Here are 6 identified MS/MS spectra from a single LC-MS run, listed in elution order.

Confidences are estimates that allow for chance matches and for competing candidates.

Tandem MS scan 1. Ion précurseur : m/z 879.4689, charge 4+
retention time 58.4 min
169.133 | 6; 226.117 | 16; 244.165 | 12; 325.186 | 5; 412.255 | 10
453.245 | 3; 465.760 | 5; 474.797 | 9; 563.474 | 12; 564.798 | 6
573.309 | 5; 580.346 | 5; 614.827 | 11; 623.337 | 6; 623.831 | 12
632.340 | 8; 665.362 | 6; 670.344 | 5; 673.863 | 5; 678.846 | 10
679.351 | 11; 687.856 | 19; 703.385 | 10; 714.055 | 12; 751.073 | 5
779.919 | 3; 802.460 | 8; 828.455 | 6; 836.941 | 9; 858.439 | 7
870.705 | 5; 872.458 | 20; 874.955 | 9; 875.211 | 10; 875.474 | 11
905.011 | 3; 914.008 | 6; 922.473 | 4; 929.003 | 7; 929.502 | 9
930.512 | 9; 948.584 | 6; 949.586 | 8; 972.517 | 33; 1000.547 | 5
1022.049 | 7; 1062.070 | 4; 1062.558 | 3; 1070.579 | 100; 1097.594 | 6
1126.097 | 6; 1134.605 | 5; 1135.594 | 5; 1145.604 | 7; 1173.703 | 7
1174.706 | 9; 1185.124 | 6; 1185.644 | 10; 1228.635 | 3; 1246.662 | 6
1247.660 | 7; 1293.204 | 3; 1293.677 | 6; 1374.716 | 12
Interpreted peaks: 244.17 (y2 +PK), 412.26 (y4 +PA), 580.35 (y6 +PA), 665.36 (y14(2+)), 779.92 (y16(2+) +TQ), 836.94 (y17(2+) +N), 872.46 (y18(2+) +A), 929.00 (y19(2+) +L), 972.52 (y20(2+) +S), 1022.05 (y21(2+) +V), 1070.58 (y22(2+) +P), 714.06 (y22(3+)), 1134.61 (y23(2+) +Q), 1185.12 (y24(2+) +T), 226.12 (b2 +PQ), 325.19 (b3 +V), 453.25 (b4 +Q), 703.39 (b6 +LH), 802.46 (b7 +V), 930.51 (b8 +Q), 465.76 (b8(2+)), 1145.60 (b10 +SQ), 573.31 (b10(2+)), 1246.66 (b11 +T), 623.83 (b11(2+)), 1374.72 (b12 +Q), 687.86 (b12(2+)), 1062.07 (y22-17(2+)), 1126.10 (y23-17(2+)), 564.80 (b10-17(2+)), 1228.64 (b11-18), 614.83 (b11-18(2+)), 678.85 (b12-18(2+)), 679.35 (b12-17(2+)), 874.96 (p-17(4+)), 875.21 (p-17(4+) 13C), 929.50 (y19(2+) 13C), 1247.66 (b11 13C)
Proposed sequence: PQVQLHVQSQTQPVSLANTQPRGPPASSPAPAPK picked at isotope +1 (probable, 90%)
Matched intensity: 72%
Measured neutral mass: 3513.846 Da (M+1 peak)

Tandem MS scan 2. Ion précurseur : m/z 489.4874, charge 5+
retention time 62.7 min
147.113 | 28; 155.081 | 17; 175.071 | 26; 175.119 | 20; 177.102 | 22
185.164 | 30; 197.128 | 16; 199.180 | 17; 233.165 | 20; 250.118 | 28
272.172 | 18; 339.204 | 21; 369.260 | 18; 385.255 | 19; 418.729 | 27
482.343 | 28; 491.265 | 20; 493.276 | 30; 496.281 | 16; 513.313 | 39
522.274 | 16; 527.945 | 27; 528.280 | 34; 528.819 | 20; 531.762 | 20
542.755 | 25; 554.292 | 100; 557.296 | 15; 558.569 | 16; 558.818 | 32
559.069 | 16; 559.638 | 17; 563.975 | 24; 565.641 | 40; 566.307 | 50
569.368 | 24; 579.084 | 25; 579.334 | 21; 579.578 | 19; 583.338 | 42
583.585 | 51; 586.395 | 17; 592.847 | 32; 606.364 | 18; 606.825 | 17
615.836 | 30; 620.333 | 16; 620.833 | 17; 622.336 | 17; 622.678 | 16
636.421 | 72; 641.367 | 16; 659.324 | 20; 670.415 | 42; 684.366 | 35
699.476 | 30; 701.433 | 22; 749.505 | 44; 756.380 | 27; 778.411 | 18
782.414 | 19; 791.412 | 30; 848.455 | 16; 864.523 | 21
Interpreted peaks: 147.11 (y1 +K), 566.31 (y10(2+)), 615.84 (y11(2+) +V), 684.37 (y12(2+) +H), 791.41 (y14(2+) +DV), 527.95 (y14(3+)), 565.64 (y15(3+) +I), 622.34 (y17(3+) +GL), 369.26 (b3 +LVR), 482.34 (b4 +L), 636.42 (b6 +PG), 749.51 (b7 +L), 557.30 (y10-18(2+)), 606.83 (y11-18(2+)), 782.41 (y14-18(2+)), 233.17 (b4-17(2+)), 185.16 (a2), 528.28 (y14(3+) 13C)
Proposed sequence: LVRLPGLIDVHVHLREPGGTHK (probable, 90%)
Precursor error: +1.4 ppm
Matched intensity: 33%
Measured neutral mass: 2442.401 Da

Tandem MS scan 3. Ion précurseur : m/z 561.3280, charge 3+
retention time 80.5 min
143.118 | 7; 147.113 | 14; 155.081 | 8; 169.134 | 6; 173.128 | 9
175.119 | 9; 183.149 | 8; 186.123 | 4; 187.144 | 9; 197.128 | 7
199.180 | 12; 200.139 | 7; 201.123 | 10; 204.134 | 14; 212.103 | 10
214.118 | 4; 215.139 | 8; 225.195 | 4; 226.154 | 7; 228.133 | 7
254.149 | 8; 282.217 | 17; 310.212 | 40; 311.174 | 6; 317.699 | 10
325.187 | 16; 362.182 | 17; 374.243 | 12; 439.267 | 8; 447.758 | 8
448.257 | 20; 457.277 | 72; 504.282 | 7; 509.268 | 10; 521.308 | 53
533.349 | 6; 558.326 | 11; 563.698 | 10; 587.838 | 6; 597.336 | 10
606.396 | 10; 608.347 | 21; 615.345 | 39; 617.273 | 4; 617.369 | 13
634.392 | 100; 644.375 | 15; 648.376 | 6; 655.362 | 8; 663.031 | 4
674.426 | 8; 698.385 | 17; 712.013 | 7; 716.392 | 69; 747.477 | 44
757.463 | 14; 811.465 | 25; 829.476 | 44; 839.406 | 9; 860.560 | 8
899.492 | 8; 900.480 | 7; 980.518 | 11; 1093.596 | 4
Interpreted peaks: 147.11 (y1 +K), 204.13 (y2 +G), 457.28 (y5 +PGV), 558.33 (y6 +T), 615.35 (y7 +G), 716.39 (y8 +T), 829.48 (y9 +L), 186.12 (y2-18), 597.34 (y7-18), 698.39 (y8-18), 811.47 (y9-18), 214.12 (internal GVG), 254.15 (internal PGV), 325.19 (internal LPN)
Proposed sequence: [Acetyl]-M[Oxidation]LLPNILLTGTPGVGK (probable, 90%)
Precursor error: +8.2 ppm
Matched intensity: 35%
Measured neutral mass: 1680.962 Da

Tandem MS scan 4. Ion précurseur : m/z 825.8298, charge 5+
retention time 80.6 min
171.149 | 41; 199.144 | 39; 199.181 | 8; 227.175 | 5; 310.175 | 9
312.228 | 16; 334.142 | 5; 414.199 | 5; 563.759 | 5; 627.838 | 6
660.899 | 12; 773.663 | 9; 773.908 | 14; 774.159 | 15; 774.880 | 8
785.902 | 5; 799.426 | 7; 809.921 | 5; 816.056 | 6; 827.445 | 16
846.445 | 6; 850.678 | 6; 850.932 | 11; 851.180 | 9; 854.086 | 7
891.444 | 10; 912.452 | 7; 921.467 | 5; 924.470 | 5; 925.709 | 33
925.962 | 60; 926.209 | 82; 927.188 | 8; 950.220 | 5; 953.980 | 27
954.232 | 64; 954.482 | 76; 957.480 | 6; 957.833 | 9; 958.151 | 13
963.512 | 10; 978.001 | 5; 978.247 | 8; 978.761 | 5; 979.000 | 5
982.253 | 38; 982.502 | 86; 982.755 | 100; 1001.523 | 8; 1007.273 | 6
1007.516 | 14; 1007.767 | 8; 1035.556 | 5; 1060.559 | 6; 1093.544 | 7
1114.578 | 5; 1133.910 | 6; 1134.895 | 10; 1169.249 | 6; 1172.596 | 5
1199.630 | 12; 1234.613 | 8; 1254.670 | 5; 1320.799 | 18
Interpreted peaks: 310.18 (y2 +YK), 963.51 (y8), 1060.56 (y9 +P), 1254.67 (y11 +PP), 627.84 (y11(2+)), 1114.58 (y19(2+)), 1199.63 (y21(2+) +GL), 982.50 (y26(3+)), 1001.52 (y27(3+) +G), 1133.91 (y30(3+) +PYH), 199.14 (b2 +VV), 312.23 (b3 +I), 924.47 (b25(3+)), 957.48 (b26(3+) +V), 1234.61 (b34(3+)), 1093.54 (b20-18(2+)), 171.15 (a2), 414.20 (internal LGQD)
Proposed sequence: VVILGQDPYHGPNQAHGLC[Carbamidomethyl]FSVQRPVPPPPSLENIYK picked at isotope +1 (probable, 90%)
Matched intensity: 26%
Measured neutral mass: 4124.113 Da (M+1 peak)

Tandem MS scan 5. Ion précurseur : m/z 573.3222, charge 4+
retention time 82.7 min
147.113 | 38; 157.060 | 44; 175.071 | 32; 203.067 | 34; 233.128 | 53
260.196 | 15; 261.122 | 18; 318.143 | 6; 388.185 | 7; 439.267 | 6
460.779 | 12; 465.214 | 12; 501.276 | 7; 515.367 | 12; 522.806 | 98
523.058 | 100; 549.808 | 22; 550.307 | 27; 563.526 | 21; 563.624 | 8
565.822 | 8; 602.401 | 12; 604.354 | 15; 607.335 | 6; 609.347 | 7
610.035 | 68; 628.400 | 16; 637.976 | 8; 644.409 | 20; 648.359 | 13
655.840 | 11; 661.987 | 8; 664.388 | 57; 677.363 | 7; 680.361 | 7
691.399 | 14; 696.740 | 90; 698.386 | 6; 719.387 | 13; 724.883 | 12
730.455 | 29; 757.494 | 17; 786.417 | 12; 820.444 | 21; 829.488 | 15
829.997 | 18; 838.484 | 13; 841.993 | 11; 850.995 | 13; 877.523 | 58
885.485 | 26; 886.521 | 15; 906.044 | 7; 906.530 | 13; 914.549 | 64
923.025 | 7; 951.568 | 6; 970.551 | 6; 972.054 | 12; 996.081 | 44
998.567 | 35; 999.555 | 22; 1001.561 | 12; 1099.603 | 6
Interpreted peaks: 147.11 (y1 +K), 260.20 (y2 +I), 515.37 (y4 +RV), 602.40 (y5 +S), 730.46 (y6 +Q), 877.52 (y7 +F), 439.27 (y7(2+)), 829.49 (y14(2+)), 914.55 (y16(2+) +GI), 610.04 (y16(3+)), 996.08 (y17(2+) +Y), 664.39 (y17(3+)), 696.74 (y18(3+) +P), 522.81 (y18(4+)), 203.07 (b2 +SD), 501.28 (b9(2+)), 906.04 (y16-17(2+)), 175.07 (a2), 233.13 (internal PY-28), 261.12 (internal PY), 318.14 (internal PYG), 523.06 (y18(4+) 13C)
Proposed sequence: SDPYGIIRVGNQIFQSRVIK (confident, 99%)
Precursor error: +0.2 ppm
Matched intensity: 59%
Measured neutral mass: 2289.260 Da

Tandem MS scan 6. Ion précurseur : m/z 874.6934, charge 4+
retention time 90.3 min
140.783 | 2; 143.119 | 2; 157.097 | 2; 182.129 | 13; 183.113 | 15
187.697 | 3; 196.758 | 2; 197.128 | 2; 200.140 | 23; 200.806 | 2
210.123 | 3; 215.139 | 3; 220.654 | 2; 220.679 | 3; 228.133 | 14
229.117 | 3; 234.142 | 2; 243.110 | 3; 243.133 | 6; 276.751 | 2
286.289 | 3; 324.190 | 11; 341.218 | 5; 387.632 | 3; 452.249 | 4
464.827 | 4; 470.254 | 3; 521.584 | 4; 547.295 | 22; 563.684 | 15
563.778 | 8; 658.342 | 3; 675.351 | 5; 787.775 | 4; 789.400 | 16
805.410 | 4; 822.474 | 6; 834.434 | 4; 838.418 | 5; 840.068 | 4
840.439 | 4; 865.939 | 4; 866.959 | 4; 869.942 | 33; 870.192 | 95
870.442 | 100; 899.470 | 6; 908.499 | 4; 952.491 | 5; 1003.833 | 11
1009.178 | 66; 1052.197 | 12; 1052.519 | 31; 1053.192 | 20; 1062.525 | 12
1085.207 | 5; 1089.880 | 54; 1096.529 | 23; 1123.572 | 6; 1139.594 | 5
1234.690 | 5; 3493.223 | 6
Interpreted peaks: 547.30 (y4), 675.35 (y5 +Q), 789.40 (y6 +N), 1062.53 (y8 +C[Carbamidomethyl]I), 805.41 (y12(2+)), 1096.53 (y17(2+)), 1009.18 (y24(3+)), 1052.20 (y25(3+) +E), 1089.88 (y26(3+) +L), 228.13 (b2 +QV), 341.22 (b3 +L), 470.25 (b4 +E), 658.34 (y5-17), 210.12 (b2-18), 324.19 (b3-17), 452.25 (b4-18), 1139.59 (b10-17), 200.14 (a2), 869.94 (p-18(4+)), 870.19 (p-17(4+)), 197.13 (internal LT-18), 215.14 (internal LT), 243.11 (internal NQ), 243.13 (internal LE), 870.44 (p-17(4+) 13C)
Proposed sequence: QVLEPSFRQAFPNTNRWFLTC[Carbamidomethyl]INQPQFR picked at isotope +1 (probable, 85%)
Matched intensity: 70%
Measured neutral mass: 3494.744 Da (M+1 peak)

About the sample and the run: Species of origin: Homo sapiens. Conditions of this sample: strain: NB4; material: cells; medium: RPMI-1640; method: label-free nanoLC-MS/MS, Q Exactive, Top10 HCD. Enzyme used for proteolysis: trypsin. For these spectra the fragmentation method was HCD.